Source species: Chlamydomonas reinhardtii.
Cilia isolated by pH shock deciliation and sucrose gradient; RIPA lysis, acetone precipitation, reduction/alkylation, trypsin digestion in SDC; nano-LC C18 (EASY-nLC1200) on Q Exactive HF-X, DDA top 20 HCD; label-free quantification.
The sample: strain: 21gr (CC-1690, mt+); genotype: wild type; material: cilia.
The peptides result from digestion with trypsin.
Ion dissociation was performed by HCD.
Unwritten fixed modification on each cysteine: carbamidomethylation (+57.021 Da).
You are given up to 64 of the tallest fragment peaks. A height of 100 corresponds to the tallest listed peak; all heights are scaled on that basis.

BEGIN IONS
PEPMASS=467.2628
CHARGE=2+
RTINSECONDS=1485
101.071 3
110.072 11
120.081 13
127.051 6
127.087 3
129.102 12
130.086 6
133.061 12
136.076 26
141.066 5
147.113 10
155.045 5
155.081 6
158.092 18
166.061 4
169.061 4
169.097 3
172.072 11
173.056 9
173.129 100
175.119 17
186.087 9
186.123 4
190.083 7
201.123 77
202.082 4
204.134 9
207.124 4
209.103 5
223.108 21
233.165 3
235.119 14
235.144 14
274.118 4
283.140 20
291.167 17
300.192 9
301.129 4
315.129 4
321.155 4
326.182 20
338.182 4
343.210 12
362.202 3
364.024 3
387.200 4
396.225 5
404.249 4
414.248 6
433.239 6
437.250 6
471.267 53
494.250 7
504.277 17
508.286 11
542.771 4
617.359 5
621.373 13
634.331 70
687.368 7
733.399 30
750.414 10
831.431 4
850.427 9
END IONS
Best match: SLVYGAPAR, 99%
Formula: C42H68N12O12 | Calculated mass: 932.5080 Da | Precursor error: +3.3 ppm | Intensity explained: 53% | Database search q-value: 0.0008 | Order taken from the database: S1-L2, P7-A8
Peak identities:
136.08 → imm(Y)
158.09 → y1-17
169.10 → internal AP
173.13 → a2
175.12 → y1
201.12 → b2
300.19 → b3
326.18 → y3-17
343.21 → y3
414.25 → y4
471.27 → y5
634.33 → y6
733.40 → y7
Probably co-isolated: LSNPHYGPEISGK [z=3] - y1 147.11, y2 204.13, y3 291.17, y4 404.25, y7 687.37, y8 850.43